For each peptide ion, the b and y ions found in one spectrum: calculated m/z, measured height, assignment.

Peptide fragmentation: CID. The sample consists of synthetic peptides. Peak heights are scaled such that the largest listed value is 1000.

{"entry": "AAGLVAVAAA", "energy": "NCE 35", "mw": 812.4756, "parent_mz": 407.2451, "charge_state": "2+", "peakList": [[143.081, 30, "b2"], [161.092, 368, "y2"], [200.103, 21, "b3"], [232.129, 12, "y3"], [331.198, 167, "y4"], [402.235, 38, "y5"], [412.255, 33, "b5"], [483.293, 438, "b6"], [501.303, 1000, "y6"], [582.361, 40, "b7"], [614.387, 105, "y7"], [653.398, 537, "b8"], [671.409, 20, "y8"], [724.435, 153, "b9"], [742.446, 38, "y9"]]}

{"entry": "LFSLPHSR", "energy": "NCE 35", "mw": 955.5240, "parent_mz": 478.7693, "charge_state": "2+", "peakList": [[175.119, 9, "y1"], [248.635, 78, "y4++"], [261.160, 212, "b2"], [262.151, 56, "y2"], [305.177, 11, "y5++"], [348.192, 314, "b3"], [348.197, 314, "b6++"], [348.693, 314, "y6++"], [399.210, 34, "y3"], [422.227, 173, "y7++"], [461.276, 125, "b4"], [496.263, 1000, "y4"], [558.329, 5, "b5"], [609.347, 122, "y5"], [695.388, 29, "b6"], [696.379, 886, "y6"], [782.420, 7, "b7"], [843.447, 37, "y7"]]}

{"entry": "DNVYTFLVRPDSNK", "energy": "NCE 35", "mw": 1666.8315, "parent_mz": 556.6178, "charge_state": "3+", "peakList": [[230.077, 185, "b2"], [232.111, 1, "y4++"], [261.156, 4, "y2"], [280.637, 2, "y5++"], [329.146, 127, "b3"], [348.188, 17, "y3"], [358.688, 37, "y6++"], [408.222, 53, "y7++"], [463.215, 15, "y4"], [464.764, 56, "y8++"], [492.209, 40, "b4"], [538.298, 176, "y9++"], [554.793, 1, "b9++"], [560.267, 20, "y5"], [588.822, 410, "y10++"], [593.257, 15, "b5"], [603.319, 11, "b10++"], [670.354, 1000, "y11++"], [704.349, 14, "b12++"], [716.369, 9, "y6"], [719.888, 789, "y12++"], [740.325, 10, "b6"], [761.370, 17, "b13++"], [815.437, 3, "y7"], [853.409, 7, "b7"], [928.521, 2, "y8"], [952.477, 5, "b8"], [1108.579, 1, "b9"]]}

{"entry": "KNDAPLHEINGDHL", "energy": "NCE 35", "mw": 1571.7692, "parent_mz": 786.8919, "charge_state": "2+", "peakList": [[243.145, 28, "b2"], [269.161, 108, "y2"], [358.172, 146, "b3"], [384.188, 33, "y3"], [399.193, 8, "y7++"], [429.209, 79, "b4"], [441.209, 47, "y4"], [453.227, 21, "b8++"], [524.265, 7, "y9++"], [526.262, 16, "b5"], [555.252, 149, "y5"], [566.791, 11, "b10++"], [572.791, 39, "y10++"], [595.302, 13, "b11++"], [608.309, 260, "y11++"], [639.346, 107, "b6"], [652.815, 28, "b12++"], [665.823, 60, "y12++"], [668.336, 176, "y6"], [721.345, 1000, "b13++"], [722.844, 607, "y13++"], [776.405, 110, "b7"], [797.379, 89, "y7"], [905.448, 136, "b8"], [934.438, 220, "y8"], [1018.532, 156, "b9"], [1047.522, 44, "y9"], [1132.575, 87, "b10"], [1144.575, 500, "y10"], [1189.596, 24, "b11"], [1215.612, 278, "y11"], [1304.623, 268, "b12"], [1330.639, 60, "y12"], [1441.682, 1, "b13"], [1444.682, 13, "y13"]]}

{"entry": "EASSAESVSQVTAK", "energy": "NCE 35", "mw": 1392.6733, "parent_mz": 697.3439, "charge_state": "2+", "peakList": [[201.087, 7, "b2"], [218.150, 36, "y2"], [288.119, 36, "b3"], [319.198, 284, "y3"], [366.716, 3, "y7++"], [375.151, 39, "b4"], [410.232, 209, "y8++"], [418.266, 199, "y4"], [446.188, 75, "b5"], [474.753, 7, "y9++"], [510.272, 22, "y10++"], [546.325, 173, "y5"], [553.788, 24, "y11++"], [575.231, 135, "b6"], [597.304, 149, "y12++"], [632.823, 38, "y13++"], [633.357, 1000, "y6"], [662.263, 101, "b7"], [732.425, 262, "y7"], [761.331, 158, "b8"], [819.457, 708, "y8"], [848.363, 52, "b9"], [948.500, 634, "y9"], [976.422, 84, "b10"], [1019.537, 159, "y10"], [1075.490, 196, "b11"], [1106.569, 101, "y11"], [1176.538, 92, "b12"], [1193.601, 74, "y12"], [1247.575, 71, "b13"]]}

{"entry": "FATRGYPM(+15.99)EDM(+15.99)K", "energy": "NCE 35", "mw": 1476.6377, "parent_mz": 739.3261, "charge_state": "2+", "peakList": [[294.148, 389, "y2"], [320.160, 3, "b3"], [348.677, 2, "b6++"], [391.657, 10, "y6++"], [397.203, 4, "b7++"], [409.175, 54, "y3"], [470.721, 13, "b8++"], [473.188, 3, "y7++"], [476.262, 63, "b4"], [533.283, 26, "b5"], [535.242, 12, "b9++"], [538.218, 42, "y4"], [592.756, 16, "b10++"], [630.273, 34, "y10++"], [666.273, 140, "b11++"], [685.253, 81, "y5"], [696.346, 565, "b6"], [782.306, 230, "y6"], [793.399, 26, "b7"], [940.435, 75, "b8"], [945.369, 20, "y7"], [1002.391, 65, "y8"], [1069.477, 156, "b9"], [1158.492, 8, "y9"], [1184.504, 1000, "b10"], [1259.539, 8, "y10"], [1330.577, 15, "y11"], [1331.539, 65, "b11"]]}

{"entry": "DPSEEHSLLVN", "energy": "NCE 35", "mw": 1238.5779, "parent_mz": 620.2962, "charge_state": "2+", "peakList": [[213.087, 19, "b2"], [232.129, 60, "y2"], [300.119, 5, "b3"], [345.213, 27, "y3"], [348.135, 3, "b6++"], [406.219, 1, "y7++"], [429.162, 17, "b4"], [448.193, 10, "b8++"], [458.297, 21, "y4"], [504.735, 188, "b9++"], [514.256, 14, "y9++"], [545.329, 120, "y5"], [554.269, 1000, "b10++"], [558.204, 21, "b5"], [562.783, 46, "y10++"], [682.388, 20, "y6"], [695.263, 11, "b6"], [782.295, 22, "b7"], [811.431, 31, "y7"], [895.379, 92, "b8"], [940.473, 11, "y8"], [1008.463, 342, "b9"], [1027.505, 13, "y9"], [1107.532, 450, "b10"], [1124.558, 2, "y10"]]}

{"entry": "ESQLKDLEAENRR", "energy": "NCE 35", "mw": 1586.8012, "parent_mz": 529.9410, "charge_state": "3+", "peakList": [[175.119, 48, "y1"], [217.082, 13, "b2"], [223.135, 236, "y3++"], [287.656, 7, "y4++"], [293.663, 21, "b5++"], [323.175, 518, "y5++"], [331.220, 10, "y2"], [345.140, 45, "b3"], [351.177, 6, "b6++"], [444.238, 1000, "y7++"], [445.263, 218, "y3"], [458.225, 113, "b4"], [472.240, 581, "b8++"], [501.752, 459, "y8++"], [507.759, 44, "b9++"], [565.799, 445, "y9++"], [572.280, 12, "b10++"], [574.306, 17, "y4"], [586.320, 84, "b5"], [622.341, 421, "y10++"], [629.302, 20, "b11++"], [645.343, 14, "y5"], [686.371, 225, "y11++"], [701.346, 135, "b6"], [707.352, 54, "b12++"], [774.385, 3, "y6"], [814.430, 30, "b7"], [887.469, 5, "y7"], [943.473, 45, "b8"], [1002.496, 3, "y8"], [1143.553, 16, "b10"]]}

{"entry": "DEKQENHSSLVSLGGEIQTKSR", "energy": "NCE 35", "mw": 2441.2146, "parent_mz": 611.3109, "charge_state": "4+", "peakList": [[175.119, 22, "y1"], [187.090, 29, "b3++"], [207.122, 9, "y5+++"], [244.817, 51, "y6+++"], [245.077, 51, "b2"], [246.150, 20, "y4++"], [251.119, 8, "b4++"], [262.151, 80, "y2"], [287.831, 32, "y7+++"], [294.463, 9, "b7+++"], [310.180, 37, "y5++"], [363.540, 18, "y10+++"], [366.722, 181, "y6++"], [373.172, 24, "b3"], [390.179, 98, "b10+++"], [390.246, 98, "y3"], [392.551, 29, "y11+++"], [423.202, 22, "b11+++"], [431.243, 46, "y7++"], [441.191, 129, "b7++"], [459.754, 166, "y8++"], [463.268, 32, "y13+++"], [484.707, 233, "b8++"], [488.265, 530, "y9++"], [491.294, 278, "y4"], [492.279, 107, "y14+++"], [501.230, 77, "b4"], [508.914, 74, "b14+++"], [521.290, 36, "y15+++"], [528.223, 122, "b9++"], [544.807, 356, "y10++"], [584.765, 202, "b10++"], [588.323, 1000, "y11++"], [604.990, 135, "y17+++"], [619.352, 264, "y5"], [630.273, 112, "b5"], [634.299, 188, "b11++"], [637.857, 592, "y12++"], [648.004, 105, "y18+++"], [651.317, 10, "b18+++"], [677.815, 129, "b12++"], [684.999, 596, "b19+++"], [690.691, 122, "y19+++"], [694.399, 330, "y13++"], [727.698, 164, "b20+++"], [732.436, 180, "y6"], [733.389, 483, "y20+++"], [734.357, 147, "b13++"], [737.915, 821, "y14++"], [744.316, 350, "b6"], [762.868, 122, "b14++"], [776.403, 52, "y21+++"], [781.431, 674, "y15++"], [791.379, 61, "b15++"], [849.960, 28, "y16++"], [855.900, 364, "b16++"], [861.479, 52, "y7"], [881.375, 31, "b7"], [906.982, 17, "y17++"], [912.442, 33, "b17++"], [918.500, 61, "y8"], [968.407, 26, "b8"], [971.503, 8, "y18++"], [975.522, 158, "y9"], [976.471, 79, "b18++"], [1035.532, 16, "y19++"], [1055.439, 5, "b9"], [1088.606, 20, "y10"], [1099.580, 6, "y20++"], [1134.559, 5, "b21++"], [1168.523, 12, "b10"], [1175.638, 30, "y11"], [1267.591, 21, "b11"], [1274.706, 4, "y12"], [1354.623, 3, "b12"], [1387.790, 1, "y13"]]}